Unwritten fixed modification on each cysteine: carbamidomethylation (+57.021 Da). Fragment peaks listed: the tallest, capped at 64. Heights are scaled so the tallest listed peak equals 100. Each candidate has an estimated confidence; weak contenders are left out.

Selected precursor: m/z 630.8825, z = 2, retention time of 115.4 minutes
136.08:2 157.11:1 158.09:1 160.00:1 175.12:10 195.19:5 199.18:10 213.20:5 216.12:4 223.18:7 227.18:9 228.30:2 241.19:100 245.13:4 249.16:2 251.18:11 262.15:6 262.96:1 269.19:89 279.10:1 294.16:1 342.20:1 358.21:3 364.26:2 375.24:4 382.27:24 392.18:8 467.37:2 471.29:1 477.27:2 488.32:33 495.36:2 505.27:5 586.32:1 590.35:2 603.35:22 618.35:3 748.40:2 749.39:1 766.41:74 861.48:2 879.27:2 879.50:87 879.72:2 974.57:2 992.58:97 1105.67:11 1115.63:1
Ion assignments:
ion	m/z
y1	175.12
y2	262.15
y3	375.24
y4	488.32
y5	603.35
y6	766.41
y7	879.50
y8	992.58
y9	1105.67
b2	269.19
b3	382.27
b4	495.36
y1-H2O	157.11
y1-NH3	158.09
y2-NH3	245.13
y3-NH3	358.21
y4-NH3	471.29
y5-NH3	586.32
y6-H2O	748.40
y6-NH3	749.39
y7-H2O	861.48
y8-H2O	974.57
b2-H2O	251.18
b3-H2O	364.26
a2	241.19
LL-CO internal	199.18
LL internal	227.18
YD internal	279.10
DLL internal	342.20
LYD internal	392.18
LLYD internal	505.27
Imm-Y	136.08
Rank 1: [Acetyl]-LLLLYDLLSR
Confidence: 80%
Next best: another sequence or form, 20%
Precursor neutral mass: 1259.750 Da

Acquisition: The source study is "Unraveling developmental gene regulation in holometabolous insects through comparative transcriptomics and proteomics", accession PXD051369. This sample is of Bombyx mori origin. Experimental condition: material: whole animal; time: pupa, day 3 post-pupation; stage: pupa. Digestion enzyme: trypsin. Peptides were fragmented with HCD and the spectra were recorded on Orbitrap Exploris 480.